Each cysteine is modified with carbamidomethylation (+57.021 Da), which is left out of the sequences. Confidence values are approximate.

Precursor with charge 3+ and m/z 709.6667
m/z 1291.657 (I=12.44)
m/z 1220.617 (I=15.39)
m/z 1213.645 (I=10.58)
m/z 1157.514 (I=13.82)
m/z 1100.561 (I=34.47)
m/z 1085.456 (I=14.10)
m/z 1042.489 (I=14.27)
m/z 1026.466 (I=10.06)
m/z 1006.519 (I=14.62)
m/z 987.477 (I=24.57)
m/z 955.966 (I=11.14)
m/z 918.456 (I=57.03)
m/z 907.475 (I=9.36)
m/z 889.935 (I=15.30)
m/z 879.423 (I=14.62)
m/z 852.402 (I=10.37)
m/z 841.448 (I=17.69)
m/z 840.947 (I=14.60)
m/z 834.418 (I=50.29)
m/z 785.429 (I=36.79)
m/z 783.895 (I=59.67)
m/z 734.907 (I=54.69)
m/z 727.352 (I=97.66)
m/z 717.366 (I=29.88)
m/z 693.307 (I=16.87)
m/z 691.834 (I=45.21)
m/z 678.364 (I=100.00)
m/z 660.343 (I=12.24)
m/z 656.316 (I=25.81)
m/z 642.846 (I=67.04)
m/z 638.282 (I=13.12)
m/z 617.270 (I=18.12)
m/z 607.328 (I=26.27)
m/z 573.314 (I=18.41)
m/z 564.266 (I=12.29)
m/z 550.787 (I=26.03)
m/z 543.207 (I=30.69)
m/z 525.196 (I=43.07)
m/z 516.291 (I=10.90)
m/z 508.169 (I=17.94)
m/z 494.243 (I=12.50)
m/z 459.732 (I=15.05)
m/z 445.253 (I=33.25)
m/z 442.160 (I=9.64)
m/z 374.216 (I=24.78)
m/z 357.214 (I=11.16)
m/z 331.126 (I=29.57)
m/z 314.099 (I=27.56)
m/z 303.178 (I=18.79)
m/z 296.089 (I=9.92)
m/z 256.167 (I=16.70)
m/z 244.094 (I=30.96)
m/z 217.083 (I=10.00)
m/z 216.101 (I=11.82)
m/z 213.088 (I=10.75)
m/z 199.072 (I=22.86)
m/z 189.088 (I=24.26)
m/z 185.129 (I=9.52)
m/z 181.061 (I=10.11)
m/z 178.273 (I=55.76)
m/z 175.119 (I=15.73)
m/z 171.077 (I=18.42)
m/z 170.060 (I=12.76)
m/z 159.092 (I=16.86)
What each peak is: 564.266 (y6), 693.307 (y7), 918.456 (y9), 459.732 (y9²⁺), 1085.456 (y10), 656.316 (y12²⁺), 691.834 (y13²⁺), 727.352 (y14²⁺), 783.895 (y15²⁺), 834.418 (y16²⁺), 955.966 (y18²⁺), 217.083 (b2), 987.477 (y10-H3PO4), 494.243 (y10-H3PO4²⁺), 1100.561 (y11-H3PO4), 550.787 (y11-H3PO4²⁺), 1213.645 (y12-H3PO4), 607.328 (y12-H3PO4²⁺), 642.846 (y13-H3PO4²⁺), 678.364 (y14-H3PO4²⁺), 734.907 (y15-H3PO4²⁺), 785.429 (y16-H3PO4²⁺), 889.935 (y17-NH3²⁺), 199.072 (b2-H2O), 314.099 (b3-H2O), 442.160 (b4-H2O), 543.207 (b5-H2O), 189.088 (a2), 185.129 (LA internal), 216.101 (DQ-CO internal), 244.094 (DQ internal), 256.167 (LAA internal), 331.126 (SDQ internal), 357.214 (TLAA internal)
Shortlist:
- ESDQTLAALLS[+79.9663]PKESSGGEK	0.99
Mods: phosphorylation on S11; Formula: C85H144N23O38P; Calculated monoisotopic mass: 2125.9780 Da; Share of listed intensity explained: 66%; Cleavages seen: 10 of 19; Precursor neutral mass: 2125.978 Da; Order taken from the database: E1-S2, D3-Q4, P12-K13, S15-K20

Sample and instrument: The study covers Saccharomyces cerevisiae and Homo sapiens. Conditions of this sample: extract: phosphopeptides (Fe(III)-IMAC enrichment). The measurements were made on Orbitrap Fusion Lumos.